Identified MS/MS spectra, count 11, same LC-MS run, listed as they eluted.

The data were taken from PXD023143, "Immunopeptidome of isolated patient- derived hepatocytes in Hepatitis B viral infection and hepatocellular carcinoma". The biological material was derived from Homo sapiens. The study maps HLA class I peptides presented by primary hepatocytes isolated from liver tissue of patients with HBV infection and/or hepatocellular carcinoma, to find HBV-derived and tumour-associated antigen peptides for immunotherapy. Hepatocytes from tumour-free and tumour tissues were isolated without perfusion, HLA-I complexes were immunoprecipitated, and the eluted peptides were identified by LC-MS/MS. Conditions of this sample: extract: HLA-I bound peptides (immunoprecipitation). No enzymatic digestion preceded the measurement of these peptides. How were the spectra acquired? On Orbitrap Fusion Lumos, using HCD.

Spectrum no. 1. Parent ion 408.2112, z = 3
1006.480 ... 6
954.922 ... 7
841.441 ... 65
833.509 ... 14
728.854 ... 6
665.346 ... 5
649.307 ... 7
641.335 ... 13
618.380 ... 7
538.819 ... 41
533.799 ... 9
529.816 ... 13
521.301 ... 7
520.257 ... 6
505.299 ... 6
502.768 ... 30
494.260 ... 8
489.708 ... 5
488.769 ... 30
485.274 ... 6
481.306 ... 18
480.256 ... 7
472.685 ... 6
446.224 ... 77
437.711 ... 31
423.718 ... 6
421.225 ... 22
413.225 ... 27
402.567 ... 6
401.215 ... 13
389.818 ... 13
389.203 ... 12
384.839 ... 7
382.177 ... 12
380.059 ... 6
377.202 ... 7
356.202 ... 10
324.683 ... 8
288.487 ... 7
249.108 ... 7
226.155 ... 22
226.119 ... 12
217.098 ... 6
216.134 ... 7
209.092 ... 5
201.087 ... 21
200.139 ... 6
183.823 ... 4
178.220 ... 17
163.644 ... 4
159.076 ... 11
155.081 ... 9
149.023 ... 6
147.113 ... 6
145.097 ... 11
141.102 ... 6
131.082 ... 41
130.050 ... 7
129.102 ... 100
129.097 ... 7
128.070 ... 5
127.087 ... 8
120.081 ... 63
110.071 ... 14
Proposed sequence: KPREHENLEA (0.90)
Mass error: +1.3 ppm
From protein: Junctional cadherin 5-associated protein (JCAD, Q9P266)
Residues: 127-136
Order taken from the database: K1-P2, R3-H5, N7-L8, E9-A10
Fragment assignments: imm(H) (110.071), y2-H2O (201.087), b2 (226.155), b5²⁺ (324.683), b6²⁺ (389.203), b7-NH3²⁺ (437.711), y4 (446.224), b8²⁺ (502.768), int PREHE (649.307)

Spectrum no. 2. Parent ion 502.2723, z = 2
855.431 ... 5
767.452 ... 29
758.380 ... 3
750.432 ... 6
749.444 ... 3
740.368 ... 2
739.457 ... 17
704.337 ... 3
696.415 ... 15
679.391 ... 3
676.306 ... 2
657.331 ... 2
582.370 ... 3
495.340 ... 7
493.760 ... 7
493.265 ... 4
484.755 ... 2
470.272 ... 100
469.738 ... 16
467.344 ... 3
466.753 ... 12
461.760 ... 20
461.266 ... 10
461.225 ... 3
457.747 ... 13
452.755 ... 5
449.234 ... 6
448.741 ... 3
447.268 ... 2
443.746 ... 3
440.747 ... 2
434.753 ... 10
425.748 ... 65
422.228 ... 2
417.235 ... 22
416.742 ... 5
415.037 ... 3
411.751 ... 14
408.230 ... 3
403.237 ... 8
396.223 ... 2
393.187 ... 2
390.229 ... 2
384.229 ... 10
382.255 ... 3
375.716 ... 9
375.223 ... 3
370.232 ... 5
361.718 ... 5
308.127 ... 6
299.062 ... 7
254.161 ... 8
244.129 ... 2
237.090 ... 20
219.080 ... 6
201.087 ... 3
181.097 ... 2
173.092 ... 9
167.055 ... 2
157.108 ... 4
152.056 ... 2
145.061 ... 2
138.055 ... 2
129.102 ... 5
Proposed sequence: RPKLSNAM[+15.9949]A (0.99)
Mass error: +2.0 ppm
From protein: G protein pathway suppressor 2 (GPS2, Q13227)
Residues: 7-15
Order taken from the database: R1-P2
Fragment assignments: y2-CH4SO (173.092), y2-H2O (219.080), y2 (237.090), y3-CH4SO (244.129), b2 (254.161), y3 (308.127), b7-H2O²⁺ (375.223), b7-NH3²⁺ (375.716), b3 (382.255), b7²⁺ (384.229), b8-H2O²⁺ (448.741), b8-NH3²⁺ (449.234), b8²⁺ (457.747), a4 (467.344), prec-CH4SO²⁺ (470.272), prec-H2O²⁺ (493.265), prec-NH3²⁺ (493.760), b4 (495.340), b5 (582.370), b6-NH3 (679.391), b6 (696.415), a7 (739.457), b7-H2O (749.444), b7-NH3 (750.432), b7 (767.452)

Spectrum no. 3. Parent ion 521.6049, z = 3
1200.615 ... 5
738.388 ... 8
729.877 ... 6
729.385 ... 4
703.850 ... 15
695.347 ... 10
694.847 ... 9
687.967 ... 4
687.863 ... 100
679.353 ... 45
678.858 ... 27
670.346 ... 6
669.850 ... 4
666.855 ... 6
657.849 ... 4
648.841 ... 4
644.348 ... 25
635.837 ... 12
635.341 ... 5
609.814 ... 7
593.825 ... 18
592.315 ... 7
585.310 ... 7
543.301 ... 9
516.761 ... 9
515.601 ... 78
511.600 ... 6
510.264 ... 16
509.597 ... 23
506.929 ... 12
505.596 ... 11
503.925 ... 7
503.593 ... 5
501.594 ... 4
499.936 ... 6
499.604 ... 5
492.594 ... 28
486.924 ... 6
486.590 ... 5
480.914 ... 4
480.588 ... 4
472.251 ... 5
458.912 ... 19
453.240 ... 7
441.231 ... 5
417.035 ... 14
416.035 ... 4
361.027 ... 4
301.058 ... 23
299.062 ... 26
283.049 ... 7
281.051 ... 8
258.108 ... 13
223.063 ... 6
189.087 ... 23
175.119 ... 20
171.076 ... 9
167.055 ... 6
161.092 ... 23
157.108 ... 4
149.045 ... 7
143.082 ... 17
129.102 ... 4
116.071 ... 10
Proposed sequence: STSTTIRSHSSSRR (0.99)
Mass error: +0.5 ppm
Order taken from the database: I6-H9, S10-R13
Fragment assignments: y1-H2O (157.108), a2 (161.092), b2-H2O (171.076), y1 (175.119), b2 (189.087), b3-H2O (258.108), y12³⁺ (458.912), y13³⁺ (492.594), prec-H2O³⁺ (515.601), y9²⁺ (543.301), y10-NH3²⁺ (585.310), y5 (592.315), y10²⁺ (593.825), y11-H2O²⁺ (635.341), y11-NH3²⁺ (635.837), y11²⁺ (644.348), y12-H2O²⁺ (678.858), y12-NH3²⁺ (679.353), y12²⁺ (687.863), b13²⁺ (694.847), b13²⁺+i (695.347), y13-NH3²⁺ (729.877), y13²⁺ (738.388)

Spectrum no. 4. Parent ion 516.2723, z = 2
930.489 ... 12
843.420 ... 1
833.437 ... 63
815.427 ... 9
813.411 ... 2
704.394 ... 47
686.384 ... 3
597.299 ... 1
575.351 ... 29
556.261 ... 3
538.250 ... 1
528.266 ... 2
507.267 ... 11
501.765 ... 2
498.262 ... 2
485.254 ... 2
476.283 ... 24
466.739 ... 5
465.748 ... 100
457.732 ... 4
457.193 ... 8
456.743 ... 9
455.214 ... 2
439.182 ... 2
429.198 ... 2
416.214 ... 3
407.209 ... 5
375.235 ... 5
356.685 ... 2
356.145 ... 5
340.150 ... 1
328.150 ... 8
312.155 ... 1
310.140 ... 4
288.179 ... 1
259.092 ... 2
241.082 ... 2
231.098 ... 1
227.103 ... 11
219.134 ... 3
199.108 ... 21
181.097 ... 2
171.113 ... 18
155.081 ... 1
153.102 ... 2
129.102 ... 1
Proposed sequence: TPEEVTRTV (0.99)
Mass error: +0.5 ppm
From protein: Arginase-1 (ARG1, P05089)
Residues: 285-293
Order taken from the database: none
Fragment assignments: a2 (171.113), b2-H2O (181.097), b2 (199.108), y2 (219.134), int PE (227.103), int EE-CO (231.098), int EE-H2O (241.082), int EE (259.092), y5²⁺ (288.179), b3-H2O (310.140), b3 (328.150), int PEE (356.145), y3 (375.235), b7²⁺ (407.209), a4 (429.198), b4-H2O (439.182), int PEEV (455.214), y8-H2O²⁺ (456.743), b4 (457.193), b8²⁺ (457.732), y8²⁺ (465.748), y4 (476.283), prec-H2O²⁺ (507.267), a5 (528.266), b5-H2O (538.250), b5 (556.261), y5 (575.351), y6-H2O (686.384), y6 (704.394), b7 (813.411), y7-H2O (815.427), y7 (833.437), y8 (930.489)

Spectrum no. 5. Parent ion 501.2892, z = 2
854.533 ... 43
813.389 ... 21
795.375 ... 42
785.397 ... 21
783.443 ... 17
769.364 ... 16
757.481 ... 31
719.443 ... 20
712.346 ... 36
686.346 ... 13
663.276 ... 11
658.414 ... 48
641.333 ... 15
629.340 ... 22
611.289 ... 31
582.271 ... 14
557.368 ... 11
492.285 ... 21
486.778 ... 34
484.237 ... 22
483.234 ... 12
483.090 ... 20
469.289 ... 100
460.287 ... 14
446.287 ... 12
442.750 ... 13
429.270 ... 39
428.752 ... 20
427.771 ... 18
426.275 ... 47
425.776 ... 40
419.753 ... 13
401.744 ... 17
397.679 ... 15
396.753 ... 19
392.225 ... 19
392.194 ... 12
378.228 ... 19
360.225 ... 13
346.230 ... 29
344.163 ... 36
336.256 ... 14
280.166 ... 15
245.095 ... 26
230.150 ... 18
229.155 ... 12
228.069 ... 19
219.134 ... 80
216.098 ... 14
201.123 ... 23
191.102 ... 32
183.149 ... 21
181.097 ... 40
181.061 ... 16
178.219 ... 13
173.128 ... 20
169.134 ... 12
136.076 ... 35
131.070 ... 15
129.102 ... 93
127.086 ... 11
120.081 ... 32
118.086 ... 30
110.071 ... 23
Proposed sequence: M[+15.9949]PVTKPITV (0.99)
Mass error: +1.1 ppm
From protein: Zinc finger protein 512B (ZNF512B, Q96KM6)
Residues: 252-260
Order taken from the database: P6-I7
Fragment assignments: y1 (118.086), b2-CH4SO (181.097), y2-H2O (201.123), y2 (219.134), b2 (245.095), b3-CH4SO (280.166), b3 (344.163), b7²⁺ (392.225), y8²⁺ (427.771), y4 (429.270), b8²⁺ (442.750), prec-CH4SO²⁺ (469.289), prec-H2O²⁺ (492.285), y5 (557.368), y6 (658.414), b7-CH4SO (719.443), y7 (757.481), b7 (783.443), y8 (854.533)

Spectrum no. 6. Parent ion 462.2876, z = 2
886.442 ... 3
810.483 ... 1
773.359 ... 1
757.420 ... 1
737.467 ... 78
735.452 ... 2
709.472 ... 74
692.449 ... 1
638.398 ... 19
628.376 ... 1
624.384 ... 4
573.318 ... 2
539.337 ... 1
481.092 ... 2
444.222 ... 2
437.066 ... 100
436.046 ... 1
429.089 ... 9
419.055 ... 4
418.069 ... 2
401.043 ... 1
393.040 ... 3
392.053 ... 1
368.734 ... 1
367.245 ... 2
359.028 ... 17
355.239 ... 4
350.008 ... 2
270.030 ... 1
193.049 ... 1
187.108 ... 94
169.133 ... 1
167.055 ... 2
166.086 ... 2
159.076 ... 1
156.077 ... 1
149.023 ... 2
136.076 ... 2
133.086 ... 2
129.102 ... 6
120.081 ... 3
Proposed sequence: LPRLTGVPA (0.98)
Mass error: +0.7 ppm
From protein: Peroxisomal bifunctional enzyme (EHHADH, Q08426)
Residues: 139-147
Order taken from the database: P2-R3, L4-G6, P8-A9
Fragment assignments: int TG (159.076), y2 (187.108), b3 (367.245), int PRLTGV (624.384), b6 (638.398), a7 (709.472), b7 (737.467), y8 (810.483)

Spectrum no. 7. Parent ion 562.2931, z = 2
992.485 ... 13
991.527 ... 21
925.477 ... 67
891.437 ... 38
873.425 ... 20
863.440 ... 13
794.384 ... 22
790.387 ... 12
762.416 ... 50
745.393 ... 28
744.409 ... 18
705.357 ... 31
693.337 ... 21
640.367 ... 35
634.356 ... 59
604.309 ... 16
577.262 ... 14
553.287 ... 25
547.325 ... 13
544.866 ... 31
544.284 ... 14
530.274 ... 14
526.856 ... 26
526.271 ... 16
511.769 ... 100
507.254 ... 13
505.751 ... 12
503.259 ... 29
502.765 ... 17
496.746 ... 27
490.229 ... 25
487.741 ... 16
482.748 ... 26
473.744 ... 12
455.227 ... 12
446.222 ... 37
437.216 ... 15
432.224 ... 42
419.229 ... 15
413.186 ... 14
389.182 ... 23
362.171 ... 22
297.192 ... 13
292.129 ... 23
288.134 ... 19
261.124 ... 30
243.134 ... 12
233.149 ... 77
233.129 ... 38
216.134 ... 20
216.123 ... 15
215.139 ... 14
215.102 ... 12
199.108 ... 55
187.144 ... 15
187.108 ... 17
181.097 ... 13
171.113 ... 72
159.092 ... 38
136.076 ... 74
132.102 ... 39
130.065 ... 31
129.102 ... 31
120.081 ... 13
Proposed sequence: TPYQSKWTI (0.99)
Mass error: +0.6 ppm
From protein: Replication protein A 70 kDa DNA-binding subunit (RPA1, P27694)
Residues: 191-199
Order taken from the database: none
Fragment assignments: y1 (132.102), imm(Y) (136.076), imm(W) (159.092), a2 (171.113), b2-H2O (181.097), b2 (199.108), y2-H2O (215.139), int SK (216.134), int PY-CO (233.129), y2 (233.149), int PY (261.124), int WT (288.134), int YQ (292.129), b3 (362.171), int PYQ (389.182), y3 (419.229), b7-H2O²⁺ (437.216), b7²⁺ (446.222), b8-H2O²⁺ (487.741), b4 (490.229), b8²⁺ (496.746), y8-H2O²⁺ (502.765), y8-NH3²⁺ (503.259), int YQSK (507.254), y8²⁺ (511.769), int QSKW (530.274), y4 (547.325), prec-H2O²⁺ (553.287), b5 (577.262), int PYQSK (604.309), y5 (634.356), b6 (705.357), y6-H2O (744.409), y6-NH3 (745.393), y6 (762.416), int PYQSKW (790.387), a7 (863.440), b7-H2O (873.425), b7 (891.437), y7 (925.477), b8 (992.485)

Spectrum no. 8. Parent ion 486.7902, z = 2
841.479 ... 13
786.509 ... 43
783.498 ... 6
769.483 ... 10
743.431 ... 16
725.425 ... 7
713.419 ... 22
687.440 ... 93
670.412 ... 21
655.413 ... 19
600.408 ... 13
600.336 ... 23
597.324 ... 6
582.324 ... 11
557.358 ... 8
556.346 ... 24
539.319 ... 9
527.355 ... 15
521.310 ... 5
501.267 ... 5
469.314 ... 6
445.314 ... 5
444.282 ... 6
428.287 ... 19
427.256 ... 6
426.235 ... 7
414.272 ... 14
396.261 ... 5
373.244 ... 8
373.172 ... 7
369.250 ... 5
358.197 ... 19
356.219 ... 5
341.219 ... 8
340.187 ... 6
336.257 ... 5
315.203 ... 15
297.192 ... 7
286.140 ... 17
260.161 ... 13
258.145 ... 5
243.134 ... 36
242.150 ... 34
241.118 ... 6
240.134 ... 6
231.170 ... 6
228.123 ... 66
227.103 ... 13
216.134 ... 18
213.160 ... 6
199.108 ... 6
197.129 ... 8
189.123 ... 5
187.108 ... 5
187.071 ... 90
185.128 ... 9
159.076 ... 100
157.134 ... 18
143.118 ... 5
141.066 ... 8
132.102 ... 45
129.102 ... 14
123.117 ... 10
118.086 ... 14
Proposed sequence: DAVSKVLQI (0.99)
Mass error: +0.7 ppm
Order taken from the database: D1-A2
Fragment assignments: y1 (132.102), a2 (159.076), b2 (187.071), int VS (187.108), int VL (213.160), int SK (216.134), y2-H2O (242.150), y2-NH3 (243.134), a3 (258.145), y2 (260.161), b3 (286.140), int VSK-H2O (297.192), int VSK (315.203), int VLQ (341.219), y3-NH3 (356.219), b4 (373.172), y3 (373.244), int VSKV (414.272), int SKVL (428.287), int KVLQ (469.314), b5 (501.267), b6-H2O (582.324), b6 (600.336), y5 (600.408), y6-NH3 (670.412), y6 (687.440), b7 (713.419), y7-NH3 (769.483), y7 (786.509), b8 (841.479)

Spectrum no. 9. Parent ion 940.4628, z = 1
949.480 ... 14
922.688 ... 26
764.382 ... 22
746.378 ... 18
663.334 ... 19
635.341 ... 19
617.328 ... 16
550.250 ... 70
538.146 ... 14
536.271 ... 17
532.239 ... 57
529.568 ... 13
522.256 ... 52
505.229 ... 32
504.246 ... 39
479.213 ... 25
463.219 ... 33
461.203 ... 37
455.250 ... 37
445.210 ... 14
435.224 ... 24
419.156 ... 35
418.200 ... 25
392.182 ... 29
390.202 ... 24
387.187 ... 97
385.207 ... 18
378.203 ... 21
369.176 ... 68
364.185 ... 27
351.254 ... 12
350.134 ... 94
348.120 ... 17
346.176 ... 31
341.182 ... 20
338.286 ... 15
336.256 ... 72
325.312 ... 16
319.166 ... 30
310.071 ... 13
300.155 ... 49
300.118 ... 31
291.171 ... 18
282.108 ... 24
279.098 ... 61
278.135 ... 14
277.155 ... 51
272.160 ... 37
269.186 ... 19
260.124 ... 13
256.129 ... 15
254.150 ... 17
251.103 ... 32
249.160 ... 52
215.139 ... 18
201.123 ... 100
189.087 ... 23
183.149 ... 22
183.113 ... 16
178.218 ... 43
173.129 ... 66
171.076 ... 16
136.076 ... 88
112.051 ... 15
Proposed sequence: SLADYLTSA (0.99)
Mass error: +0.6 ppm
From protein: Ferroportin (SLC40A1, Q9NP59)
Residues: 16-24
Order taken from the database: S1-L2, S8-A9
Fragment assignments: imm(Y) (136.076), a2 (173.129), b2 (201.123), y3-H2O (260.124), b3 (272.160), y3 (278.135), int LAD (300.155), int ADY (350.134), b4-H2O (369.176), int YLT (378.203), b4 (387.187), int DYL (392.182), int LADY (463.219), a5 (522.256), b5-H2O (532.239), y5-H2O (536.271), b5 (550.250), a6 (635.341), b6 (663.334), b7-H2O (746.378), b7 (764.382)

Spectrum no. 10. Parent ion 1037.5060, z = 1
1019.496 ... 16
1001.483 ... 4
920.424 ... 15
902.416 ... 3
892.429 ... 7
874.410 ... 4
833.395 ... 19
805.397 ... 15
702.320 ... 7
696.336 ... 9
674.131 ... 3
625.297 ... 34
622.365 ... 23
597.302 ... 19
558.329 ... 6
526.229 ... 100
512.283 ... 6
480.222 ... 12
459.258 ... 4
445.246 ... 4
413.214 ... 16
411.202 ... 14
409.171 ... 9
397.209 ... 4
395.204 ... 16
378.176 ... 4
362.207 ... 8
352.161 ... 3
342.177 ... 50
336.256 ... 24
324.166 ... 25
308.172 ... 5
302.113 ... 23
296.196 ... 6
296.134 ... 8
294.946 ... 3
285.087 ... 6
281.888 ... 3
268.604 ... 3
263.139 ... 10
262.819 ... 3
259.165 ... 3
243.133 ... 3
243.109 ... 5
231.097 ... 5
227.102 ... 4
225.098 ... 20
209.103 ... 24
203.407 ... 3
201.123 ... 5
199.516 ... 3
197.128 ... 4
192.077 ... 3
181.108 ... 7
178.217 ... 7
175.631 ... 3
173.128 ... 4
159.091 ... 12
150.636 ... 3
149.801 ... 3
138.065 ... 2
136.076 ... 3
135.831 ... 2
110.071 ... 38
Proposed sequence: [-17.0265]-QLWDVAHSV (0.99)
Mass error: +0.9 ppm
From protein: Glycogen [starch] synthase, liver (GYS2, P54840)
Residues: 388-396
Order taken from the database: Q1-W3
Fragment assignments: imm(H) (110.071), imm(W) (159.091), int AH-CO (181.108), a2 (197.128), int AH (209.103), int HS (225.098), int AHS (296.134), int WD (302.113), int VAH (308.172), y3-H2O (324.166), y3 (342.177), y4-H2O (395.204), b3 (411.202), y4 (413.214), y5 (512.283), b4 (526.229), a5 (597.302), b5 (625.297), b6 (696.336), a7 (805.397), b7 (833.395), a8 (892.429), b8-H2O (902.416), b8 (920.424), prec-H2O (1019.496)

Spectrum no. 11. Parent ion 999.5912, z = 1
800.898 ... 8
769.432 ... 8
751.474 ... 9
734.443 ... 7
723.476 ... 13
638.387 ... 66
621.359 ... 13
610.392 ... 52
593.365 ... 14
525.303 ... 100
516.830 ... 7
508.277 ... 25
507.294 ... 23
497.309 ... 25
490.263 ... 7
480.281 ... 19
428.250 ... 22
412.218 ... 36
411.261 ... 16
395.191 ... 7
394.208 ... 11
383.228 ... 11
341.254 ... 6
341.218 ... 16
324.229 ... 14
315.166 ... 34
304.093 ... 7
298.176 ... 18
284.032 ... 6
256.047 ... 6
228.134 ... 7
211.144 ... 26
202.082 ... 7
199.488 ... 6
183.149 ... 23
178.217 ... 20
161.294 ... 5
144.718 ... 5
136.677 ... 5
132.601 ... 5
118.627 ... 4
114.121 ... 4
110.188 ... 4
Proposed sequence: IPISNILMV (0.99)
Mass error: +0.5 ppm
From protein: Interferon-induced protein 44-like (IFI44L, Q53G44)
Residues: 393-401
Order taken from the database: I1-P2, M8-V9
Fragment assignments: a2 (183.149), int SN (202.082), b2 (211.144), int NI (228.134), int PIS (298.176), int ISN (315.166), b3 (324.229), int NIL (341.218), b4 (411.261), int PISN (412.218), int ISNI (428.250), a5 (497.309), b5-H2O (507.294), b5-NH3 (508.277), b5 (525.303), a6 (610.392), b6-NH3 (621.359), b6 (638.387), a7 (723.476), b7-NH3 (734.443), b7 (751.474)